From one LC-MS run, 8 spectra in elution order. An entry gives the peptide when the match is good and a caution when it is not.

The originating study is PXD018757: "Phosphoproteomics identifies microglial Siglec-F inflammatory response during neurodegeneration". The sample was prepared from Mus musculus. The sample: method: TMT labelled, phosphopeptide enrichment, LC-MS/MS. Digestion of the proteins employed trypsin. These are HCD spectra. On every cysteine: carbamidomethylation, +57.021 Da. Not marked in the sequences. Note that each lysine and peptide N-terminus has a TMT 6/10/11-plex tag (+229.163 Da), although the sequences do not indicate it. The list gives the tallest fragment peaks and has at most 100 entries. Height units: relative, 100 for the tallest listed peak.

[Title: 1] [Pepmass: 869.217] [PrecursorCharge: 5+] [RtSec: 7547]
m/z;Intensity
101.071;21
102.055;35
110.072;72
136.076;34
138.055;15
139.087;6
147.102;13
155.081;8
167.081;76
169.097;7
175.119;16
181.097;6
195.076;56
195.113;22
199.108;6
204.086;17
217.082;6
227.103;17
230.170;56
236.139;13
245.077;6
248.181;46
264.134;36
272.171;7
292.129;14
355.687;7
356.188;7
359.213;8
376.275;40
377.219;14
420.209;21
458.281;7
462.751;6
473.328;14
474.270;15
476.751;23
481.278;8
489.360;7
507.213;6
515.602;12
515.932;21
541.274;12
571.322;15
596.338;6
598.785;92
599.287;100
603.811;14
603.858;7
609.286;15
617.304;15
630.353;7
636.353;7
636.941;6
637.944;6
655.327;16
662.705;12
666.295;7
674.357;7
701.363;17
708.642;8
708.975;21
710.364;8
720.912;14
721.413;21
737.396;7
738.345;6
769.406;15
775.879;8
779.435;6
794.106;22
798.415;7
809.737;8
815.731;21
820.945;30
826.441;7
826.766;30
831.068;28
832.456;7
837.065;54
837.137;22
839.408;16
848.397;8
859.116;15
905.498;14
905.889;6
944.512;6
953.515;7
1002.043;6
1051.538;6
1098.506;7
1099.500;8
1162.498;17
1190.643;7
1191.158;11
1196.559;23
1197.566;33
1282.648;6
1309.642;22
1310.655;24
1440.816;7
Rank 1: EVHDELEDLPS[Phospho]PPPPLS[Phospho]PPPTTS[Phospho]PHKQTEDK
Confidence in the match: 0.55
Could also be: EVHDELEDLPS[Phospho]PPPPLS[Phospho]PPPT[Phospho]TSPHKQTEDK, 0.15; EVHDELEDLPS[Phospho]PPPPLS[Phospho]PPPTT[Phospho]SPHKQTEDK, 0.10; something unlisted, 0.20
Same sequence; the site is what is uncertain.
Annotated peaks (best match):
b8(2+) 13C: 599.29
b8(2+): 598.79
imm. H: 110.07
tag ion: 230.17
y1: 376.28
imm. E: 102.06
b9 13C: 1310.66
b6(2+): 476.75
b8: 1196.56
b9: 1309.64
b5(2+): 420.21
imm. Q: 101.07
y8(2+) 13C: 721.41
b5: 839.41
b9(2+): 655.33
y8(2+): 720.91
b7(2+): 541.27
b1: 359.21
b4: 710.36
y8: 1440.82
b2: 458.28
y6(2+): 603.86
b4(2+): 355.69
y14-H3PO4(2+): 1002.04

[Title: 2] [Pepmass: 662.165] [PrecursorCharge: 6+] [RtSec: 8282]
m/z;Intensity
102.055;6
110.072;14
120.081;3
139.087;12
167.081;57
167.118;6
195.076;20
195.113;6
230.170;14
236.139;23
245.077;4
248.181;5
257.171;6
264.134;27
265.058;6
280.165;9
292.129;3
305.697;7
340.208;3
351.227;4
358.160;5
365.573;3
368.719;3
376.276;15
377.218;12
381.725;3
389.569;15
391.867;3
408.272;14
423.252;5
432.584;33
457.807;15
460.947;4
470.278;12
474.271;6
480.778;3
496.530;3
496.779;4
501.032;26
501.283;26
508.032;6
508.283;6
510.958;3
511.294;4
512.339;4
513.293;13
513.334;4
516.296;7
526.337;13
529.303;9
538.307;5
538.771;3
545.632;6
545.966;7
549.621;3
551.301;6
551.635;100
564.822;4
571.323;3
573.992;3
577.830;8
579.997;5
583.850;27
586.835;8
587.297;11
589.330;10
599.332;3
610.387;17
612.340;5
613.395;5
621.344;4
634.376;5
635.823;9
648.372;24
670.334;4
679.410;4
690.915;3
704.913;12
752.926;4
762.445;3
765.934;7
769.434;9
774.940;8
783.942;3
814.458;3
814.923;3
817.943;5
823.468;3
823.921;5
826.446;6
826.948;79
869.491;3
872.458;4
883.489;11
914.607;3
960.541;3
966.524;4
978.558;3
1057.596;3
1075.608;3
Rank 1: VKEVHDELEDLPS[Phospho]PPPPLS[Phospho]PPPTTS[Phospho]PHK
Confidence in the match: 0.95
Annotated peaks:
b10(3+): 551.64
b10(2+): 826.95
b7(3+): 432.58
b6(2+): 583.85
b7(2+): 648.37
y3: 610.39
b4(2+): 457.81
y1: 376.28
b6(3+): 389.57
tag ion: 230.17
imm. H: 110.07
b3(2+): 408.27
b5(2+): 526.34
b9(3+): 513.29
b8(2+): 704.91
b8(3+): 470.28
y8(2+): 587.30
b11(2+): 883.49
b11(3+): 589.33
b9(2+): 769.43
y9(2+): 635.82
y9-H3PO4(2+): 586.84
y3(2+): 305.70
internal PP: 195.11
internal PP-CO: 167.12
internal PS[Phospho]: 265.06
imm. E: 102.06
y2(2+): 257.17
y13-H3PO4(2+): 823.92
internal DEL: 358.16
b10-H2O(2+): 817.94
y8-H3PO4(2+): 538.31
y10-H3PO4(2+): 670.33
y2: 513.33
b5(3+): 351.23
internal DE: 245.08
y14-H3PO4(2+): 872.46
y4-H3PO4: 679.41
b13-H3PO4(2+): 966.52
y7-H3PO4: 978.56
y4-H3PO4(2+): 340.21
y7(2+): 538.77
y8(3+): 391.87
y8-H3PO4: 1075.61
b4: 914.61

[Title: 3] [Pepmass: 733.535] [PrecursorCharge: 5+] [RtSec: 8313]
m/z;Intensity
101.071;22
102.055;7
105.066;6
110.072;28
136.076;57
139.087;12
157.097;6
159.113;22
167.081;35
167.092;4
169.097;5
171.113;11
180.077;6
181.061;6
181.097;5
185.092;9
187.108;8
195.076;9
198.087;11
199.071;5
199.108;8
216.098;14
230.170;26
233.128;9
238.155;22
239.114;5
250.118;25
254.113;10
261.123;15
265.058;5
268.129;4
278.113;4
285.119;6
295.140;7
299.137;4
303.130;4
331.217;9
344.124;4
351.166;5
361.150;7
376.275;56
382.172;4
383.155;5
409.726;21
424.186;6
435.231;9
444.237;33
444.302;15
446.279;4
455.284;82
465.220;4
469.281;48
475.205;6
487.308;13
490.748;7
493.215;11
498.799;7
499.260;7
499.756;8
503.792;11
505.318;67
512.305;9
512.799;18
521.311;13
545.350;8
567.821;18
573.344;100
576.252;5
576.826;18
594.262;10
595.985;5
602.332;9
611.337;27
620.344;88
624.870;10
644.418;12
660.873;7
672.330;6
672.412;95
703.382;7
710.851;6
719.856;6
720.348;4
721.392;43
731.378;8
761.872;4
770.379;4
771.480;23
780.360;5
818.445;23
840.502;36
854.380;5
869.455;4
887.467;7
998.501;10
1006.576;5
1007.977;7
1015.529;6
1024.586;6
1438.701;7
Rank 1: TLEVVS[Phospho]PSQS[Phospho]VTGSAGHTPYYQS[Phospho]PTDEK
Confidence in the match: 0.98
Annotated peaks:
b3: 573.34
b4: 672.41
y3: 620.34
y2: 505.32
imm. Y: 136.08
y1: 376.28
y4: 721.39
b6-H3PO4: 840.50
internal PS-H2O: 167.08
y6-H3PO4(2+): 444.24
imm. H: 110.07
tag ion: 230.17
y5: 818.45
b5: 771.48
imm. Q: 101.07
y5(2+): 409.73
internal PY: 261.12
b2: 444.30
internal SQ: 216.10
y2-H2O: 487.31
a4: 644.42
internal SQ-H2O: 198.09
internal TP-CO: 171.11
y3-H2O: 602.33
internal PY-CO: 233.13
b1: 331.22
internal PS: 185.09
a3: 545.35
internal TP: 199.11
y4-H2O: 703.38
y6-H3PO4: 887.47
imm. E: 102.06
y10-H3PO4: 1438.70
internal PS-CO: 157.10
b8-H3PO4: 1024.59
internal PYY: 424.19
y10-H3PO4(2+): 719.86
y7-H3PO4: 1015.53
internal HT: 239.11
internal TP-H2O: 181.10
internal S[Phospho]P: 265.06
y11-H3PO4(2+): 770.38

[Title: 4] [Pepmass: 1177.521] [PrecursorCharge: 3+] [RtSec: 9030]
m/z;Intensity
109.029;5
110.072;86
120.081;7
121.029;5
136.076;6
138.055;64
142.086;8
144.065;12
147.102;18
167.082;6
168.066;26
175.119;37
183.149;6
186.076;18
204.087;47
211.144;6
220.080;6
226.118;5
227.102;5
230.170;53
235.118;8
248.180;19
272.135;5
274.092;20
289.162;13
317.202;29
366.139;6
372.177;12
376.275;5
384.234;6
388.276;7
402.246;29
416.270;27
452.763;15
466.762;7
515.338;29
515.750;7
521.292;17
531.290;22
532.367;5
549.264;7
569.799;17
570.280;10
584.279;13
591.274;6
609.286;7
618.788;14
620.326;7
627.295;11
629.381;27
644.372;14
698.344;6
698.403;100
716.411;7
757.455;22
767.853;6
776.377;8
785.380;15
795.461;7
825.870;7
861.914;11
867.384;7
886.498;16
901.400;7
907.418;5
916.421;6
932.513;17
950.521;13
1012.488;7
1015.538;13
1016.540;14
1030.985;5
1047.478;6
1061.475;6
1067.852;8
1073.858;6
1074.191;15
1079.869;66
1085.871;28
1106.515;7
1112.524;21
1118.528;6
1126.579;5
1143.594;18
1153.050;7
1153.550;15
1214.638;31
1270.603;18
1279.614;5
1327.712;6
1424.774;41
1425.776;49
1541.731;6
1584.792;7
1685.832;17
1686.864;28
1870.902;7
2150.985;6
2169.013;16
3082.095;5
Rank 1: SVVNS[Phospho]PHHS[Phospho]TQS[Phospho]DTCPLAQEEILEINR
Confidence in the match: 0.60
Could also be: SVVNS[Phospho]PHHS[Phospho]T[Phospho]QSDTCPLAQEEILEINR, 0.35; SVVNS[Phospho]PHHS[Phospho]TQSDT[Phospho]CPLAQEEILEINR, 0.05
Same sequence; the site is what is uncertain.
Annotated peaks (best match):
b5-H3PO4: 698.40
imm. H: 110.07
tag ion: 230.17
y12 13C: 1425.78
y12: 1424.77
y1: 175.12
y10: 1214.64
b3: 515.34
y3: 402.25
b1: 317.20
b2: 416.27
b4: 629.38
y6: 757.46
y4: 531.29
y9: 1143.59
b7-H3PO4: 932.51
y7: 886.50
y5: 644.37
b9-H3PO4(2+): 618.79
y8 13C: 1016.54
y8: 1015.54
y2: 289.16
b8(2+): 584.28
internal PHH: 372.18
internal PH: 235.12
y13: 1584.79
b7-H3PO4(2+): 466.76
b7-H2O: 1012.49
b7(2+): 515.75
b6-H3PO4: 795.46
a2: 388.28
y3-H2O: 384.23
internal PL: 211.14
y11: 1327.71
internal PL-CO: 183.15
y2-NH3: 272.14
y9-NH3: 1126.58

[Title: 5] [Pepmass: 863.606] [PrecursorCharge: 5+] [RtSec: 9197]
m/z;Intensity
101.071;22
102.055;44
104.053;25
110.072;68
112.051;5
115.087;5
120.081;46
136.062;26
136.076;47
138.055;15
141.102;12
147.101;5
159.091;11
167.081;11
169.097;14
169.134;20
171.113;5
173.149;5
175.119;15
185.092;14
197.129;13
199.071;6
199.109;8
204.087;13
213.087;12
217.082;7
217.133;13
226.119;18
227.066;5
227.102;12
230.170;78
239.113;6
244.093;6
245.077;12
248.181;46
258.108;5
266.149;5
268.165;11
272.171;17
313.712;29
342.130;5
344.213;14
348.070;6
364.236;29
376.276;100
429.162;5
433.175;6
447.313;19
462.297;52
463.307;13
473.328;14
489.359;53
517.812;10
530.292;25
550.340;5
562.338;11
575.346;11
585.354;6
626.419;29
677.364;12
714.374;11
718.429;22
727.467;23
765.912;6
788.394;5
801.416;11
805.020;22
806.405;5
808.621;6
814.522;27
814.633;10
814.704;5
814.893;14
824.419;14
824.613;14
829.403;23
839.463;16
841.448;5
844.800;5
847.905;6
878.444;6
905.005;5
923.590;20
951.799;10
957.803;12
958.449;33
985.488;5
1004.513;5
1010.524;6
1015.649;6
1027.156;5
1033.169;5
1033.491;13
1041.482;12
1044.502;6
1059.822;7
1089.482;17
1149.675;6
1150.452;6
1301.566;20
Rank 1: NWPSDEMPDFPKSDDS[Phospho]KSS[Phospho]S[Phospho]PEPVTHLK
Confidence in the match: 0.15
Could also be: NWPSDEMPDFPKSDDSKS[Phospho]S[Phospho]S[Phospho]PEPVTHLK, 0.15; NWPSDEMPDFPKS[Phospho]DDS[Phospho]KSSS[Phospho]PEPVTHLK, 0.10; NWPSDEMPDFPKS[Phospho]DDSKSS[Phospho]S[Phospho]PEPVTHLK, 0.10; something unlisted, 0.50
Same sequence; the site is what is uncertain.
Annotated peaks (best match):
y1: 376.28
tag ion: 230.17
imm. H: 110.07
y2: 489.36
y6(2+): 462.30
imm. F: 120.08
imm. E: 102.06
b6: 958.45
y3: 626.42
y4(2+): 364.24
y3(2+): 313.71
imm. M: 104.05
b2: 530.29
b5: 829.40
y4: 727.47
internal PV-CO: 169.13
y6: 923.59
b9: 1301.57
b7: 1089.48
b1: 344.21
internal PS: 185.09
internal PV: 197.13
internal PD: 213.09
internal PE: 227.10
internal DE: 245.08
internal PS-H2O: 167.08
imm. W: 159.09
y8(2+): 575.35
b4: 714.37
y7-H2O(2+): 517.81
internal PE-CO: 199.11
internal DE-CO: 217.08
b14-NH3(2+): 1044.50
internal TH: 239.11
y8: 1149.68
internal DE-H2O: 227.07
internal PSDE: 429.16

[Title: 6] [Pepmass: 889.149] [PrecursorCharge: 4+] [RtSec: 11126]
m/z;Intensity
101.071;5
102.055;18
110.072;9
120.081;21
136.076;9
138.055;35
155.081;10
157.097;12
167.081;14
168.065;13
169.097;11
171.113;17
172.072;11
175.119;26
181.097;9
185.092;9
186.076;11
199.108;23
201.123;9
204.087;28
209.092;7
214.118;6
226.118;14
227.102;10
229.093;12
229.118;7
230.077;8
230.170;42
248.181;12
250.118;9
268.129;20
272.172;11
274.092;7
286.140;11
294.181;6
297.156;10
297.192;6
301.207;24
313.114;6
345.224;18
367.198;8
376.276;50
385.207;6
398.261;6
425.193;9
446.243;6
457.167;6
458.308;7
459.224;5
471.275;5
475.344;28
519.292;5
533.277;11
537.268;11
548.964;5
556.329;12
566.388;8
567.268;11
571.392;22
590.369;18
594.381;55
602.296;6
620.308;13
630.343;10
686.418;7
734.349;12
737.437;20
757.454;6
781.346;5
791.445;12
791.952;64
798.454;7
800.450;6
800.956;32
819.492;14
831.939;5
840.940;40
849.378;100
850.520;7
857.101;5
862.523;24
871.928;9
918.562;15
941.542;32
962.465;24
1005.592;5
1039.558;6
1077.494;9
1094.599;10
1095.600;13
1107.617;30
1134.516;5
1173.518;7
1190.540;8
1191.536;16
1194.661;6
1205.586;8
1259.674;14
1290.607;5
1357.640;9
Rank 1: DTSSNDINGGVEPT[Phospho]PSTVST[Phospho]PS[Phospho]PSADLLGLR
Confidence in the match: 0.25
Could also be: DTSSNDINGGVEPTPSTVS[Phospho]T[Phospho]PS[Phospho]PSADLLGLR, 0.20; DTSSNDINGGVEPT[Phospho]PSTVS[Phospho]TPS[Phospho]PSADLLGLR, 0.10; DTSSNDINGGVEPTPS[Phospho]TVST[Phospho]PS[Phospho]PSADLLGLR, 0.10; something unlisted, 0.35
Same sequence; the site is what is uncertain.
Annotated peaks (best match):
b6: 849.38
tag ion: 230.17
y9: 941.54
y11-H3PO4: 1107.62
y1: 175.12
b7: 962.47
y5: 571.39
internal GVE-H2O: 268.13
imm. E: 102.06
y3: 345.22
b4: 620.31
internal NGG: 229.09
b5: 734.35
b3: 533.28
internal GVE: 286.14
b10: 1190.54
y11: 1205.59
y4: 458.31
b10-NH3: 1173.52
y6: 686.42
b2: 446.24
y7: 757.45
b4-H2O: 602.30
internal PSTV: 385.21
internal GGV: 214.12
y9(2+): 471.28

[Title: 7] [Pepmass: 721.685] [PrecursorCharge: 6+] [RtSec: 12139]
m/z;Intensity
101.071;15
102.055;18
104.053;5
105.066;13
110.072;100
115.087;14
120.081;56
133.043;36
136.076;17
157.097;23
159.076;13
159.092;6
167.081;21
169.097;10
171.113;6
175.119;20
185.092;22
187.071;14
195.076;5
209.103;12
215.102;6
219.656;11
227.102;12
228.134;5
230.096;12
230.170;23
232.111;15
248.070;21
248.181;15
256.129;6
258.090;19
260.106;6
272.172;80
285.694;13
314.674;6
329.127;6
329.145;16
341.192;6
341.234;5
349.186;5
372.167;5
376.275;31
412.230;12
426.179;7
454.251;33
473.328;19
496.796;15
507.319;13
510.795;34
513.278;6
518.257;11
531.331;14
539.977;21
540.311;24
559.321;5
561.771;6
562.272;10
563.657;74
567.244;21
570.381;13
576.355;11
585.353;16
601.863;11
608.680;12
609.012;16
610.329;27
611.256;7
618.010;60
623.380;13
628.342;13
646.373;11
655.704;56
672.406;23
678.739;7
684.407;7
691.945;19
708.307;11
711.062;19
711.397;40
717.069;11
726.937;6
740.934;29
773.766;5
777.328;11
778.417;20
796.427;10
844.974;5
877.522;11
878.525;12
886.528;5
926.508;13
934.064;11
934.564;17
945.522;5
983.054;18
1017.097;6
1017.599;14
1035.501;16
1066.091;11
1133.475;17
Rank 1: RLS[Phospho]LQLPILHHAYLPSIGGVDASCVSPCVS[Phospho]PTAS[Phospho]PR
Confidence in the match: 0.90
Could also be: RLS[Phospho]LQLPILHHAYLPSIGGVDASCVS[Phospho]PCVSPTAS[Phospho]PR, 0.05
Same sequence; the site is what is uncertain.
Annotated peaks (best match):
imm. H: 110.07
y2: 272.17
b12(3+): 563.66
b13(3+): 618.01
b14(3+): 655.70
imm. C(cam): 133.04
b6(2+): 510.80
b5(2+): 454.25
b10(2+): 740.93
y6-H3PO4: 610.33
b11(3+) 13C: 540.31
internal GV: 157.10
b9(2+): 672.41
tag ion: 230.17
internal PS: 185.09
internal SC: 248.07
b11(3+): 539.98
internal PS-H2O: 167.08
y10-H3PO4(2+): 567.24
y1: 175.12
b10-H3PO4(2+): 691.95
internal PC: 258.09
b14(2+): 983.05
imm. Y: 136.08
y10-H3PO4: 1133.48
b14-H3PO4(2+) 13C: 934.56
internal GGVD: 329.15
imm. Q: 101.07
internal CV-CO: 232.11
internal DA: 187.07
internal AS: 159.08
b13(2+): 926.51
internal HA: 209.10
y4-H3PO4: 412.23
internal PC-CO: 230.10
b16-H2O(2+): 1066.09
b14-H3PO4(2+): 934.06
y6: 708.31
y7-H3PO4: 777.33
b16(3+): 717.07
b13-H3PO4(2+): 877.52
y5: 611.26
internal VD: 215.10
internal CV: 260.11
y5-H3PO4: 513.28
y3-H3PO4: 341.19
internal IG: 171.11
b7(2+): 559.32
b12(2+): 844.97
b4-H3PO4(2+): 341.23
internal IGG: 228.13
b18(3+): 773.77
internal HAY: 372.17

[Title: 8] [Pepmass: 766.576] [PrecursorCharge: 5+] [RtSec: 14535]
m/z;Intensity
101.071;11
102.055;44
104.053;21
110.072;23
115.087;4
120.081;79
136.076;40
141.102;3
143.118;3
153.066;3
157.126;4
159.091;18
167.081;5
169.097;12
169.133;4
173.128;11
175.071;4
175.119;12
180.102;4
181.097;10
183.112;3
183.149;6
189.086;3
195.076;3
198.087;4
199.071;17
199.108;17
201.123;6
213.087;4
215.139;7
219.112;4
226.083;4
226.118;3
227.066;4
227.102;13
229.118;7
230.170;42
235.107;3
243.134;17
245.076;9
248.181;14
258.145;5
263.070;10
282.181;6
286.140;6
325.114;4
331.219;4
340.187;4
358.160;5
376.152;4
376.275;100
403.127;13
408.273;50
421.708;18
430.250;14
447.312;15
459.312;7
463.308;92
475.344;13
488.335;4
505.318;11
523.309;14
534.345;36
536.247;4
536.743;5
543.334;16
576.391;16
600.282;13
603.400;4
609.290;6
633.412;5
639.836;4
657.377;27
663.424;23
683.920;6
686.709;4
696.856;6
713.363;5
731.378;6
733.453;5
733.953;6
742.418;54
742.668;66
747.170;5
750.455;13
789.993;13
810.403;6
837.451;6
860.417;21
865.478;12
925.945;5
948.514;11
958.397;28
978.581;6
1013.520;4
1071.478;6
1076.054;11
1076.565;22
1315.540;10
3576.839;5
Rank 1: TT[Phospho]TSEELEDMLESGNPAIFASGIIM[Oxidation]DSSISK isolated at M+1
Confidence in the match: 0.30
Could also be: TTTS[Phospho]EELEDM[Oxidation]LESGNPAIFASGIIMDSSISK isolated at M+1, 0.20; TTT[Phospho]SEELEDM[Oxidation]LESGNPAIFASGIIMDSSISK isolated at M+1, 0.20; TT[Phospho]TSEELEDM[Oxidation]LESGNPAIFASGIIMDSSISK isolated at M+1, 0.15
Same sequence; the site is what is uncertain.
Annotated peaks (best match):
y1: 376.28
y2: 463.31
imm. F: 120.08
imm. E: 102.06
tag ion: 230.17
b6: 958.40
y4: 663.42
imm. M: 104.05
b6-H3PO4: 860.42
y3: 576.39
y5: 750.46
y6: 865.48
y7-CH4SO: 948.51
b9: 1315.54
internal PAI: 282.18
b5-H3PO4: 731.38
b7: 1071.48
internal SGI: 258.15
internal LED: 358.16
b1: 331.22
internal IM[Oxidation]D: 376.15